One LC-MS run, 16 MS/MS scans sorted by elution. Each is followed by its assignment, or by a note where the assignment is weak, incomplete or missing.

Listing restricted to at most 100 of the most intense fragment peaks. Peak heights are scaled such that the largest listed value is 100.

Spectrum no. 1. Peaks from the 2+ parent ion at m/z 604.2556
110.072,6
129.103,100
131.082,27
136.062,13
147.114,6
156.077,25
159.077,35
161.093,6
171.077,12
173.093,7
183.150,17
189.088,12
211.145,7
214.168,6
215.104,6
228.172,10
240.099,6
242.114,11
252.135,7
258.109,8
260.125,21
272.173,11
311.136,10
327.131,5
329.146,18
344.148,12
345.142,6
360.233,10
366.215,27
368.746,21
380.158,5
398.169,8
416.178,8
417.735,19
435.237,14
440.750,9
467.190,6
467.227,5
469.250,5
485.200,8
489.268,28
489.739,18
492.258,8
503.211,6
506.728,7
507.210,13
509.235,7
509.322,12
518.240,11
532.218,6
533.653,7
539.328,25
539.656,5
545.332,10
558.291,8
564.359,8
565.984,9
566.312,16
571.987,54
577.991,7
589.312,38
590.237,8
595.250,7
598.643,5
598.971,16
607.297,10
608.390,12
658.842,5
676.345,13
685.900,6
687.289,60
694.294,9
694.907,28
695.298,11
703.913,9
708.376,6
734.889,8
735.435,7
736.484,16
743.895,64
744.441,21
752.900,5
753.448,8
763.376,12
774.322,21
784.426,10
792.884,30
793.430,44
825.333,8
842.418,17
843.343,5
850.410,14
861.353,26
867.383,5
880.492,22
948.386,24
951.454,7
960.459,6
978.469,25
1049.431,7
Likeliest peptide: SATSSSPGS[Phospho]PLH (low, 50%) / SATSSSPGS[Phospho]PIH (low, 50%)
The I/L forms fit the peaks equally well.
Fragment assignments, assuming the first:
ion	m/z
y6	687.289
y6-98	589.312
b2	159.077
y3	366.215
a2	131.082
y8	861.353
y1	156.077
y9	948.386
b3	260.125
y7	774.322
b4-18	329.146
y9-98	850.410
y4-98	435.237
y7-98	676.345
y8-98	763.376
y6^2	344.148
b3-18	242.114
y5-98	492.258
y5	590.237
b5-18	416.178
y10	1049.431
y10-98	951.454
parent-18^2	595.250
int. PGS[Phospho]PL	532.218
b6-18	503.211
Imm-H	110.072
y8-18	843.343

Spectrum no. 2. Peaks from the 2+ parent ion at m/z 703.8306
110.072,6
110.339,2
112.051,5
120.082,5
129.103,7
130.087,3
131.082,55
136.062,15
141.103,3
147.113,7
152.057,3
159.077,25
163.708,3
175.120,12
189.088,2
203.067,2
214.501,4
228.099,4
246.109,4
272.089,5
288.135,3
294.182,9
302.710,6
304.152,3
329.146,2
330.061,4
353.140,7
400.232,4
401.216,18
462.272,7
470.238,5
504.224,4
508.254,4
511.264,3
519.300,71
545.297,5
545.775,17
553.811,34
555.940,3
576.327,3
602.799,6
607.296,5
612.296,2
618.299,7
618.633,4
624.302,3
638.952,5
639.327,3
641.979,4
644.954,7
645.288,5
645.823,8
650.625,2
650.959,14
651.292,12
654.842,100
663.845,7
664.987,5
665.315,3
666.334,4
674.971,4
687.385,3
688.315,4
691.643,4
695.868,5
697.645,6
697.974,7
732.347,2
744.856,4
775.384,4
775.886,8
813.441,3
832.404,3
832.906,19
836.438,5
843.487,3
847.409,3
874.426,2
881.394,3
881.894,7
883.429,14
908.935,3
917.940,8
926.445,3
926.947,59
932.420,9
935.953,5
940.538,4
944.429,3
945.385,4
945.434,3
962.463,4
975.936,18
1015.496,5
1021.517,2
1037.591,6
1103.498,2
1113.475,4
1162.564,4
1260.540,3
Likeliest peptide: SDS[Phospho]PPRPQPAFK (very high, 99%)
Order not shown by the fragments: S1-D2, P7-Q8, P9-A10
Fragment assignments:
ion	m/z
parent-98^2	654.842
y9^2	519.300
y10-98^2	553.811
y2	294.182
y1	147.113
y1-18	129.103
y4	462.272
y10^2	602.799
y9	1037.591
b3-98	272.089
b10-98	1015.496
Imm-F	120.082
b8	945.385
y8	940.538
b10	1113.475
b10-98^2	508.254
b11-98	1162.564
y6	687.385
b8-98	847.409
b11	1260.540
int. PPRPQ	576.327
y1-17	130.087
y7	843.487
b2	203.067

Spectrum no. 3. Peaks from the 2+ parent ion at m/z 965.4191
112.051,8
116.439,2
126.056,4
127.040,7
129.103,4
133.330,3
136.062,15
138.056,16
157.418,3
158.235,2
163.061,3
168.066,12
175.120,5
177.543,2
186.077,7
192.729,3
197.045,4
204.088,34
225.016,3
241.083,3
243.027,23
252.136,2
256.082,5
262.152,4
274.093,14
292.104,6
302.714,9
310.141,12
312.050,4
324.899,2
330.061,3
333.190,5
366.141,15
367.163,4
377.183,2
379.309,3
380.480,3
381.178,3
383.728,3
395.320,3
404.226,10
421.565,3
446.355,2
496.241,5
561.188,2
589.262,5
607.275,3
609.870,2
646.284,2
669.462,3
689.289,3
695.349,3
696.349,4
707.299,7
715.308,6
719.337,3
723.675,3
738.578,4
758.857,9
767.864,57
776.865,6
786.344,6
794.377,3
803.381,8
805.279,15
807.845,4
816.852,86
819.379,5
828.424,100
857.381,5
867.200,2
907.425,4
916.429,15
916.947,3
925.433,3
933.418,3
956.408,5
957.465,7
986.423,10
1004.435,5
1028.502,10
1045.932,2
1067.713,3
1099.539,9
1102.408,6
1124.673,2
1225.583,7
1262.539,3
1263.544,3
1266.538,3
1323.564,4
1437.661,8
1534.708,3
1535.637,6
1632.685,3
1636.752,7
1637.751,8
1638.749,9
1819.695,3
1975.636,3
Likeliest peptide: EPAPPN[Deamidated]GS[Phospho]AAEPPTEAASR (high, 90%)
Order not shown by the fragments: E1-A3, P5-N6, P12-E15
Fragment assignments:
ion	m/z
y8	828.424
y16^2	816.852
y16-98^2	767.864
parent-98^2	916.429
int. PPN[Deamidated]	310.141
y10	1028.502
y4	404.226
y11	1099.539
y15-98	1437.661
y17-98^2	803.381
y13-98	1225.583
y9	957.465
b11	1102.408
y15	1535.637
y1	175.120
b11-98	1004.435
int. PPTEA	496.241
y3	333.190
parent-18^2	956.408
b6-18	589.262
y2	262.152
y13	1323.564
int. PPN[Deamidated]G	367.163
y16-18^2	807.845
int. APPN[Deamidated]	381.178
y15-98^2	719.337
b6	607.275
y16	1632.685
y16-98	1534.708
y12	1266.538
b7-18	646.284
b4-18	377.183

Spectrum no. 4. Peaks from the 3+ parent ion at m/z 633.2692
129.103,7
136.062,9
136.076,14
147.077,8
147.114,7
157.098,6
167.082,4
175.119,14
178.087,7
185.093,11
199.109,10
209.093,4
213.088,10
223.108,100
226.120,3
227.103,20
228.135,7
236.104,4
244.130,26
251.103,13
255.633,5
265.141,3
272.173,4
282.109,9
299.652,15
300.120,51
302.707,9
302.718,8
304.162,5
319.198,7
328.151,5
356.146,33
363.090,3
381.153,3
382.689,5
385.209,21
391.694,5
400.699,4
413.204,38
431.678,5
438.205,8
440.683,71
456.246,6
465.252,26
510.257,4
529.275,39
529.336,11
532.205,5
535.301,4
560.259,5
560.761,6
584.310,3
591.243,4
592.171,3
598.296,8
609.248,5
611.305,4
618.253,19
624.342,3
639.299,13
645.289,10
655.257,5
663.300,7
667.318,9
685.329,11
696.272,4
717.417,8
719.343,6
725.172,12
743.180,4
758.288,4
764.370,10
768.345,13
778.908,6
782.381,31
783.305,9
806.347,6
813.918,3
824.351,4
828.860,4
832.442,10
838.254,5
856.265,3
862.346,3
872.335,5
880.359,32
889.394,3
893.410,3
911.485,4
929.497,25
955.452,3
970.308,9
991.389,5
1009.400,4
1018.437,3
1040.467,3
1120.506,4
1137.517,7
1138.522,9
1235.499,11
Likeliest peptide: SYPSDLPEEPSS[Phospho]PQER (very high, 99%)
Order not shown by the fragments: S1-Y2, P3-L6, P7-E8, P13-Q14
Fragment assignments:
ion	m/z
a2	223.108
y7^2	440.683
int. PSD	300.120
y4	529.275
int. PSDL	413.204
int. PEE	356.146
y7	880.359
y7-98	782.381
int. PE	227.103
y10^2	618.253
y5-98^2	299.652
y1	175.119
Imm-Y	136.076
b2	251.103
int. PSDLPE	639.299
y6-98	685.329
int. PS	185.093
y10	1235.499
int. PE-28	199.109
b6-18	645.289
y6	783.305
int. PSD-18	282.109
y10-98 13C	1138.522
y5-98	598.296
b6	663.300
y10-98	1137.517
int. PS-28	157.098
y2	304.162
b5-18	532.205
y7-18^2	431.678
y7-98^2	391.694
y10-18^2	609.248
y8-18	991.389
int. PSDLP	510.257
int. PS-18	167.082
y14^2	824.351
int. PE-18	209.093
y5	696.272
y8	1009.400
y7-18	862.346
b9	1018.437
y4^2	265.141
int. PQ	226.120
b8	889.394
y9-98	1040.467

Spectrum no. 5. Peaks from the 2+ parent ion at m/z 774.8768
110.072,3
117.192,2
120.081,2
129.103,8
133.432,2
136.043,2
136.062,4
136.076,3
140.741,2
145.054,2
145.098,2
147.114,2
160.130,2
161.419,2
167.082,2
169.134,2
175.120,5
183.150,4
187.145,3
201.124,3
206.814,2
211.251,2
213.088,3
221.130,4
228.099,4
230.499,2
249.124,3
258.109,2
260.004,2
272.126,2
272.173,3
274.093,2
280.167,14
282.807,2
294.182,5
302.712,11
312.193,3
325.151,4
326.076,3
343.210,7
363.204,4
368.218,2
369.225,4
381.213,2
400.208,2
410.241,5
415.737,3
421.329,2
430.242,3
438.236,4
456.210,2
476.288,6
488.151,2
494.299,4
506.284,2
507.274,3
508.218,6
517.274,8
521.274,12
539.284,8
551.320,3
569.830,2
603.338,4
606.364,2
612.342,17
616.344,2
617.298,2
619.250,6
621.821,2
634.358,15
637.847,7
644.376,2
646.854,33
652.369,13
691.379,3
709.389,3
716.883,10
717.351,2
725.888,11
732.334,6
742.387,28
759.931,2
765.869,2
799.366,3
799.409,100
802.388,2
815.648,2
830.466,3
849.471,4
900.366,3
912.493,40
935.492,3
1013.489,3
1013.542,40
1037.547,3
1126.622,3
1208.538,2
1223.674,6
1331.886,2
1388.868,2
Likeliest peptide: TGS[Phospho]PLTIGPGASSPAR (high, 95%)
Order not shown by the fragments: T1-S3, P9-A11, P14-A15
Fragment assignments:
ion	m/z
y9	799.409
y11	1013.542
y10	912.493
y14-98^2	646.854
y8	742.387
y13^2	612.342
b7-98	652.369
parent-98^2	725.888
y5	517.274
b6-98	539.284
y3	343.210
y13	1223.674
b6-18	619.250
b7-18	732.334
y1	175.120
int. PLT-18	294.182
b5-98	438.236
b3-98	228.099
y13-18^2	603.338
b4-98	325.151
y4	430.242
y11^2	507.274
y12	1126.622
int. PLT	312.193
b8-98	709.389
b3	326.076
y9^2	400.208
parent-18^2	765.869
int. SSP	272.126

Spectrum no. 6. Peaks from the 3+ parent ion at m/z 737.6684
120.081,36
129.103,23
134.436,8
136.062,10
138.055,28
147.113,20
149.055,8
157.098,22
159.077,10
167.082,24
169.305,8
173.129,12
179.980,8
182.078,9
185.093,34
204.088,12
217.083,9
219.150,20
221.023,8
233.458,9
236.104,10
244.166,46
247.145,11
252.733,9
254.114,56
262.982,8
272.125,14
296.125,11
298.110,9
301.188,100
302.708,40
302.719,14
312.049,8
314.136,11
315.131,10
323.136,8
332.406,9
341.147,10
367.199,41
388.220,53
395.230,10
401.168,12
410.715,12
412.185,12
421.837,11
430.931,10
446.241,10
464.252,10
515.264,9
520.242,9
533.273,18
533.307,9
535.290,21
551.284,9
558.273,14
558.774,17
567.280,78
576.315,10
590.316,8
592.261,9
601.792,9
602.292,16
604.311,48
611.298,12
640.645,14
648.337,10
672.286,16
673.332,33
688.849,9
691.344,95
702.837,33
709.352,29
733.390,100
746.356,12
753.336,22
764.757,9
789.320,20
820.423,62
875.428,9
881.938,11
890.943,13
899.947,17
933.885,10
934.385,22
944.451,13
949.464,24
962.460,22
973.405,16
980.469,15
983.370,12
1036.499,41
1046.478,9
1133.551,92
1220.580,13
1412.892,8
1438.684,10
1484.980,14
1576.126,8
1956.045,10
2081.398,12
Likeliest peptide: ASSS[Phospho]PPLSPSSPSESPTFSPGK (moderate, 80%) / ASS[Phospho]SPPLSPSSPSESPTFSPGK (very low, 15%)
The fragments leave the site open.
Fragment assignments, assuming the first:
ion	m/z
y3	301.188
y7	733.390
y11	1133.551
y11^2	567.280
y8	820.423
int. SPS-18	254.114
y4	388.220
y10	1036.499
y7^2	367.199
Imm-F	120.081
int. SP	185.093
y14^2	702.837
b8-98	709.352
y9	949.464
int. SP-18	167.082
y1-18	129.103
int. SP-28	157.098
y5	535.290
b8-18	789.320
y1	147.113
y11-18^2 13C	558.774
y18^2	899.947
b10-18	973.405
b11-98	980.469
int. SPS	272.125
y11-18^2	558.273
y12	1220.580
y18-18^2	890.943
y8^2	410.715
int. SPSE	401.168
y15^2	746.356
b5-98	412.185
int. PSE	314.136
int. PSE-18	296.125
b2	159.077
int. PPLS	395.230
b4-98	315.131
int. SE	217.083
y12-18^2	601.792

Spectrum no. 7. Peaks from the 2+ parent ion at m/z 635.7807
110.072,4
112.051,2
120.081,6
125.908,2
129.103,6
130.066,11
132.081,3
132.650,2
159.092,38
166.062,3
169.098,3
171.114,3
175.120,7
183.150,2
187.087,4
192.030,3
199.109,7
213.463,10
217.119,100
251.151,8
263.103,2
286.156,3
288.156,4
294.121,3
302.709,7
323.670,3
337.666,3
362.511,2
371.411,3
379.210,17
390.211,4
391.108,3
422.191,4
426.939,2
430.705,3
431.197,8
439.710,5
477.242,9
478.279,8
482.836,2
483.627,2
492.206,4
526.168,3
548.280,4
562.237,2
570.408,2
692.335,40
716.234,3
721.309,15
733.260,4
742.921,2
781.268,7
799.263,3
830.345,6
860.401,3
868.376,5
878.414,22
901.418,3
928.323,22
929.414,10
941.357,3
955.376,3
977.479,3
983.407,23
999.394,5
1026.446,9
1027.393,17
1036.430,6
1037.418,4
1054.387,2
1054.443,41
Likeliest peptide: LHQVY[Phospho]FDAPT (very high, 99%)
Order not shown by the fragments: L1-H2, P9-T10
Fragment assignments:
ion	m/z
y2	217.119
b8	1054.443
b7	983.407
b3	379.210
b5	721.309
a8	1026.446
int. FDAP	431.197
b2	251.151
b4	478.279
y2-18	199.109
b8-18	1036.430
Imm-F	120.081
b6	868.376
Imm-H	110.072
y3	288.156
b8-17	1037.418
b7^2	492.206
int. Y[Phospho]F	391.108
int. AP	169.098
int. FD	263.103

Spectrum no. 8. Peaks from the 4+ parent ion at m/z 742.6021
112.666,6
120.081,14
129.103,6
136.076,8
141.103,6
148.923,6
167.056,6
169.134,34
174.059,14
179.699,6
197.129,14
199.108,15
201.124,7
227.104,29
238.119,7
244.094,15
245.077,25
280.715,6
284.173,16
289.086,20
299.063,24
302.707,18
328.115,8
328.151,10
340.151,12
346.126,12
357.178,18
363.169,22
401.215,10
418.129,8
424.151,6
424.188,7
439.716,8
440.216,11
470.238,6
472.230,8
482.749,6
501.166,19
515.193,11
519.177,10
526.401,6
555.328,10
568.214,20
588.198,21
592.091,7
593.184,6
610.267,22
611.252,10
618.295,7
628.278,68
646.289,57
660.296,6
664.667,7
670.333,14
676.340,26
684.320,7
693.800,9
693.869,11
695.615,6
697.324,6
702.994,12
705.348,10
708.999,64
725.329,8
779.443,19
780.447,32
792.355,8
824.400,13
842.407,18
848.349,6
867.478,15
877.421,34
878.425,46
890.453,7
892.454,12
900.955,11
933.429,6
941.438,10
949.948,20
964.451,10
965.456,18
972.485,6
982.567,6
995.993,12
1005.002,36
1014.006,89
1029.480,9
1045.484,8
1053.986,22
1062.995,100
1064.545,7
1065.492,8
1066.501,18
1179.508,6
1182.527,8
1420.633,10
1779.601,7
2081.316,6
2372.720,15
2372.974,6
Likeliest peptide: QDIMGTPVPETTLYHTFQQSS[Phospho]LQHK via the M+1 peak (low, 45%) / QDIMGTPVPETTLYHTFQQS[Phospho]SLQHK via the M+1 peak (low, 40%)
The fragments leave the site open.
Fragment assignments, assuming the first:
ion	m/z
y17^2	1062.995
y17-98^2	1014.006
b6-18	628.278
y17^3	708.999
b6	646.289
y17-18^2	1053.986
y15^2	949.948
b8	842.407
b3	357.178
y2	284.173
b2	244.094
Imm-F	120.081
b8-18	824.400
b3-17	340.151
y15-98^2	900.955
y11	1420.633
y15-17^2	941.438
int. PETTLY	705.348
int. PET	328.151
y12^2	792.355
y9	1182.527
b7-18	725.329
Imm-Y	136.076
a6	618.295
y1-18	129.103

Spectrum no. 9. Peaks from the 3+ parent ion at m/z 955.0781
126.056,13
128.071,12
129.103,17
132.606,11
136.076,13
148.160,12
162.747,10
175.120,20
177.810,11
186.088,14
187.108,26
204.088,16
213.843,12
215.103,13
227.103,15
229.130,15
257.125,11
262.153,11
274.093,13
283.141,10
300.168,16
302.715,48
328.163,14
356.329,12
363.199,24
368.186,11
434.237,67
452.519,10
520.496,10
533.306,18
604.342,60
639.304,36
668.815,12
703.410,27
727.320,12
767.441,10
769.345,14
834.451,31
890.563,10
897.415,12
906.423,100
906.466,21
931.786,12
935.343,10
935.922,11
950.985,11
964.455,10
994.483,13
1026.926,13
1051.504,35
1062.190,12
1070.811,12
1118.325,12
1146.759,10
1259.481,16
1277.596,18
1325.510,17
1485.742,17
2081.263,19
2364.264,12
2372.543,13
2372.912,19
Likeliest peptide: GAGAAS[Phospho]STDSLDTLSN[Deamidated]GPEGC[Carbamidomethyl]MVAVATSR (high, 85%)
Order not shown by the fragments: G1-G3, S6-G17, P18-E19
Fragment assignments:
ion	m/z
y4	434.237
y6	604.342
y12^2	639.304
y10	1051.504
y8	834.451
y7	703.410
y3	363.199
y1	175.120
y12	1277.596
y5	533.306
a5	300.168
a4	229.130
b3	186.088
b5	328.163
y9	994.483
y2	262.153
b4	257.125

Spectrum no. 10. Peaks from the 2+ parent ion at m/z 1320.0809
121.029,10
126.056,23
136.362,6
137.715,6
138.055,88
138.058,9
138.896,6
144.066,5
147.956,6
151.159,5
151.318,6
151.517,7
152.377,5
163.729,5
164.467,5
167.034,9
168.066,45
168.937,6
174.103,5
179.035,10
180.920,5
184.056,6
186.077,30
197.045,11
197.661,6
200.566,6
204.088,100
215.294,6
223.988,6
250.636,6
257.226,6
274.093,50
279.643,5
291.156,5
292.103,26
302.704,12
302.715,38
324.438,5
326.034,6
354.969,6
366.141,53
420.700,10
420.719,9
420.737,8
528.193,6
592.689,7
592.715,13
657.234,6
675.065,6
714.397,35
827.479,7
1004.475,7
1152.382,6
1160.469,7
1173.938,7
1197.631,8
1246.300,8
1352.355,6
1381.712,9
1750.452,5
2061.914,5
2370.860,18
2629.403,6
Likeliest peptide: AVS[Phospho]EDVSN[Deamidated]GSSGSPSPGDTLPWNLGK (low, 60%)
Fragment assignments:
ion	m/z
y6	714.397
y13	1381.712
y11	1197.631
b13-98	1160.469
y7	827.479

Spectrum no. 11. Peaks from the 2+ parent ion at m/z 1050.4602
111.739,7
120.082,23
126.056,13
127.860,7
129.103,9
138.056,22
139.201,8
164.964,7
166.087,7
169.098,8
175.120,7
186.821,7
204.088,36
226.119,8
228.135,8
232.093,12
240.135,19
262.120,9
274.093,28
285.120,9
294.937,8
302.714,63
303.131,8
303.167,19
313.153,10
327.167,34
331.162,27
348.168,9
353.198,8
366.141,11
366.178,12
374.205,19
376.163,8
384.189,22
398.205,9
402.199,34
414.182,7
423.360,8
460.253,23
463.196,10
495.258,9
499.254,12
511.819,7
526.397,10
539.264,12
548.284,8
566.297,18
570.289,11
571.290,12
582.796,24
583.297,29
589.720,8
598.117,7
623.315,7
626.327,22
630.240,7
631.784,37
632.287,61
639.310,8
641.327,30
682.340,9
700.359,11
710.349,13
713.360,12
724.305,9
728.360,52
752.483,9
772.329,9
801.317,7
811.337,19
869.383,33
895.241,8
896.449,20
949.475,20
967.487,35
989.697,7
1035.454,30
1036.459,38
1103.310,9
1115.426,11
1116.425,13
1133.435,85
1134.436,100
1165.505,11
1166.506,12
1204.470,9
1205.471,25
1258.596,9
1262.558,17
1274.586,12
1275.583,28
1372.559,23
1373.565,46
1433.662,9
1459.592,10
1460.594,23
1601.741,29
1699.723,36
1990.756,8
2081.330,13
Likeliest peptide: SSGVAPAASPAAPS[Phospho]PGSSGGGGFF (very high, 98%)
Order not shown by the fragments: S1-G3, P10-A11, P13-S14, G16-G22
Fragment assignments:
ion	m/z
y12 13C	1134.436
y12	1133.435
b9	728.360
y12-98 13C	1036.459
b12	967.487
int. PAAS	327.167
b5	402.199
y10	869.383
y12-98	1035.454
b8	641.327
b4	331.162
Imm-F	120.082
y15	1372.559
b5-18	384.189
b12-18	949.475
b11	896.449
a5	374.205
int. APA	240.135
a4	303.167
b9-18	710.349
y12-18 13C	1116.425
y15-98	1274.586
b3	232.093
b6	499.254
y12-18	1115.426
b7	570.289
y2	313.153
y16	1459.592
int. PAASPA	495.258
int. GGF	262.120
y9	772.329
y13	1204.470
int. GVA	228.135
b8-18	623.315
y1	166.087

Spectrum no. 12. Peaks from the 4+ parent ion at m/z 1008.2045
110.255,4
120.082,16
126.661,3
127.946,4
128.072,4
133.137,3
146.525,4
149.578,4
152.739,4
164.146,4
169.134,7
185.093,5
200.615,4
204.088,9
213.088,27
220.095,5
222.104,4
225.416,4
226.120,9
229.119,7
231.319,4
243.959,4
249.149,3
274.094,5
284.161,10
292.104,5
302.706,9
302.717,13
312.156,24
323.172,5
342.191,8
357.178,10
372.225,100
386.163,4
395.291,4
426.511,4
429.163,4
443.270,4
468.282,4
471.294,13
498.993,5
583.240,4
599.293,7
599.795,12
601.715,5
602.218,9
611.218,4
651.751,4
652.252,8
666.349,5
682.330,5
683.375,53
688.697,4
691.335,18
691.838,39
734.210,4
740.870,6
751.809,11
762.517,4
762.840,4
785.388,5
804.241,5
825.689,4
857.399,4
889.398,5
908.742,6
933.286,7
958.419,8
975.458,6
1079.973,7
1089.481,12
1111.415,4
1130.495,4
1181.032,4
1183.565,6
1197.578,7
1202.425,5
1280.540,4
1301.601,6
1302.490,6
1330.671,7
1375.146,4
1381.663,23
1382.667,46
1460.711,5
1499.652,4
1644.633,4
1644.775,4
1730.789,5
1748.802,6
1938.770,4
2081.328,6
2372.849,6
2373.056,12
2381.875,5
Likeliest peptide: VEQPVPDHSELVEDSSPDSEPVDLFSDDS[Phospho]IPDVPQK via the M+2 peak (low, 40%) / VEQPVPDHSELVEDSSPDSEPVDLFS[Phospho]DDSIPDVPQK via the M+2 peak (very low, 35%) / VEQPVPDHSELVEDSSPDS[Phospho]EPVDLFSDDSIPDVPQK via the M+2 peak (very low, 10%) / VEQPVPDHSELVEDSS[Phospho]PDSEPVDLFSDDSIPDVPQK via the M+2 peak (very low, 5%)
The fragments leave the site open.
Fragment assignments, assuming the first:
ion	m/z
y3	372.225
y6	683.375
int. VPD	312.156
Imm-F	120.082
y4	471.294
b3	357.178
y6^2	342.191
b12	1330.671
b2	229.119
b20-18^2	1079.973
b16	1748.802
y6-17	666.349
b16-18	1730.789
y11	1280.540
int. PDSE	429.163

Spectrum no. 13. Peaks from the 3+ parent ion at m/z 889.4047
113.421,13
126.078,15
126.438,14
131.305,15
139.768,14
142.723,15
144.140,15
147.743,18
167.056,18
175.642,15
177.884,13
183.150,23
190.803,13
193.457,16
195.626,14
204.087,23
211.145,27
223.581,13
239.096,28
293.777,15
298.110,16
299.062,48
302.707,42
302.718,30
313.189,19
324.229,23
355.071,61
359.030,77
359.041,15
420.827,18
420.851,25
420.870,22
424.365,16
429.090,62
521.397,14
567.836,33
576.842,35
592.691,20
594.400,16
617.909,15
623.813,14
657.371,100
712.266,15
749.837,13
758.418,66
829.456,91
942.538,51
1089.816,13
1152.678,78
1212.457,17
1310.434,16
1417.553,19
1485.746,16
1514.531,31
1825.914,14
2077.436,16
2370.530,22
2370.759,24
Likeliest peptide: AIQAGC[Carbamidomethyl]S[Phospho]QDDDC[Carbamidomethyl]LPLLATPAAVSGR (high, 90%)
Order not shown by the fragments: A1-Q3, A4-L13, P14-L15, P19-R25
Fragment assignments:
ion	m/z
y7	657.371
y9	829.456
y12	1152.678
y8	758.418
y10	942.538
y12^2	576.842
y12-18^2	567.836
b13	1514.531
int. LPL	324.229
b3	313.189

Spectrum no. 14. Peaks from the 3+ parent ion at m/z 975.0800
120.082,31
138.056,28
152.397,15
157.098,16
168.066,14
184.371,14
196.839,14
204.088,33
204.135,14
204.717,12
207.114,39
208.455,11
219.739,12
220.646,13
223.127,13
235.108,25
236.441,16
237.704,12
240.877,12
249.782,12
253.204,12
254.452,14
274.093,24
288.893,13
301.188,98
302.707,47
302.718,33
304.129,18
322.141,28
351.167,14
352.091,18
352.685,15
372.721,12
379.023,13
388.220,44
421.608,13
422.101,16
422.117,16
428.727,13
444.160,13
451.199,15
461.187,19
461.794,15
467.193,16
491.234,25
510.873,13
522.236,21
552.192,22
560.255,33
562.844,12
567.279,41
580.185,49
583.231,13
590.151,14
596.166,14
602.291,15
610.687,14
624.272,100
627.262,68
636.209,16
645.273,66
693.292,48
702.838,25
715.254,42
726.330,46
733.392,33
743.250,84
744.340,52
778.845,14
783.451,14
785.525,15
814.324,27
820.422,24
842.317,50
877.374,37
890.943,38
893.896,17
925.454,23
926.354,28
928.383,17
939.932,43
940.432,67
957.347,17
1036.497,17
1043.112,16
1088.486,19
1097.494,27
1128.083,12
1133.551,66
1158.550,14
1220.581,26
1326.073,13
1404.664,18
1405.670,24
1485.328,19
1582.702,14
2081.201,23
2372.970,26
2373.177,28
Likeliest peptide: AYSYFASSS[Phospho]PPLS[Phospho]PSSPSESPTFSPGK via the M+1 peak (low, 55%) / AYSYFAS[Phospho]SSPPLS[Phospho]PSSPSESPTFSPGK via the M+1 peak (very low, 30%) / AYSYFASS[Phospho]SPPLS[Phospho]PSSPSESPTFSPGK via the M+1 peak (very low, 5%)
The fragments leave the site open.
Fragment assignments, assuming the first:
ion	m/z
y3	301.188
y18^2 13C	940.432
y11	1133.551
y4	388.220
y18^2	939.932
y11^2	567.279
a2	207.114
y18-98^2	890.943
b8	877.374
y7	733.392
Imm-F	120.082
b3	322.141
y12	1220.581
y14^2	702.838
b2	235.108
y8	820.422
y14 13C	1405.670
b3-18	304.129
int. SS[Phospho]P	352.091
y14	1404.664
y10	1036.497
b4-18	467.193
y2	204.135

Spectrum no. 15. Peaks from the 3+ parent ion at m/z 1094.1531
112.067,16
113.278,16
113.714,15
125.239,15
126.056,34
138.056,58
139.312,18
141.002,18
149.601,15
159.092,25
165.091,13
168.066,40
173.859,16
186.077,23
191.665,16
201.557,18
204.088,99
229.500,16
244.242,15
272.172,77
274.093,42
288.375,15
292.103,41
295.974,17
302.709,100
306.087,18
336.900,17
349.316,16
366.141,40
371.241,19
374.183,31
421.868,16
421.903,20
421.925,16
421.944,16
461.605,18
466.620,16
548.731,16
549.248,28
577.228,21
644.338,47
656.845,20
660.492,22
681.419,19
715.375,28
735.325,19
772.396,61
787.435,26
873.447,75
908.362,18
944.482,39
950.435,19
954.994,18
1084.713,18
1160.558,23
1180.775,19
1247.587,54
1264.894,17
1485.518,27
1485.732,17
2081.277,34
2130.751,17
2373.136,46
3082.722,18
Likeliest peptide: SGAWFFGS[Phospho]GPQQTSQDGTLSDTATGAGSEVPR via the M+1 peak (very low, 30%) / SGAWFFGSGPQQTS[Phospho]QDGTLSDTATGAGSEVPR via the M+1 peak (very low, 20%) / S[Phospho]GAWFFGSGPQQTSQDGTLSDTATGAGSEVPR via the M+1 peak (very low, 15%) / SGAWFFGSGPQQTSQDGT[Phospho]LSDTATGAGSEVPR via the M+1 peak (very low, 15%)
The fragments leave the site open.
Fragment assignments, assuming the first:
ion	m/z
y2	272.172
y9	873.447
y8	772.396
y13	1247.587
y6	644.338
y10	944.482
b5	549.248
y7	715.375
Imm-W	159.092
y12	1160.558
y3	371.241
b7-18	735.325

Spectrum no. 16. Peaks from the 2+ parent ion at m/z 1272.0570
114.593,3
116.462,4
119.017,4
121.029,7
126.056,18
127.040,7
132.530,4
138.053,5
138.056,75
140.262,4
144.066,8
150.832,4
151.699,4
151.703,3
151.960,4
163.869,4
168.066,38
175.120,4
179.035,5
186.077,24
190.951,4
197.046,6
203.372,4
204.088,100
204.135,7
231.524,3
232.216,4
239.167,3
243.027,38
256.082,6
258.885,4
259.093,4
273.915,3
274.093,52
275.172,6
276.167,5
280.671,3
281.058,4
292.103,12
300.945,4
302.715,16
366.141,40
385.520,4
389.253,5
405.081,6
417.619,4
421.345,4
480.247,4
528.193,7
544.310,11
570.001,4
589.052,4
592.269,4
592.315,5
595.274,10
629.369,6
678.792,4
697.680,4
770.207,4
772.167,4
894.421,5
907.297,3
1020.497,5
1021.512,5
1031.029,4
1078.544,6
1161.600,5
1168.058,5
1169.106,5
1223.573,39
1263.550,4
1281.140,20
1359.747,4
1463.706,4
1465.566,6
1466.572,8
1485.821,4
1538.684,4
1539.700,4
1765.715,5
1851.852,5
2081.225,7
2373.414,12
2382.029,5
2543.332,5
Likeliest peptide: PIGPDDAIDALSSDFTC[Carbamidomethyl]GS[Phospho]PTAAGK (low, 55%)
Fragment assignments:
ion	m/z
y6	544.310
b6	595.274
y14 13C	1466.572
y2	204.135
y14	1465.566
b11	1078.544
y3	275.172
b9	894.421
parent-17^2	1263.550
b5	480.247

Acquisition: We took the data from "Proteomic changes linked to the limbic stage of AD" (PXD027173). The specimen is from Homo sapiens. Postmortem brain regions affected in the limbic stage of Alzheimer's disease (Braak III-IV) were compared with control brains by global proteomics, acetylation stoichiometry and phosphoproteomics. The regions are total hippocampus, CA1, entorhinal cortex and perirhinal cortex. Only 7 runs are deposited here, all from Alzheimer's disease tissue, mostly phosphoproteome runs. Sample details: material: brain tissue, perirhinal cortex; clinical group: Alzheimer's disease (Braak stage III-IV); extract: Fe(III)-IMAC phosphopeptide enrichment. Enzyme: trypsin. Peptides were fragmented with HCD and the spectra were recorded on Q Exactive HF.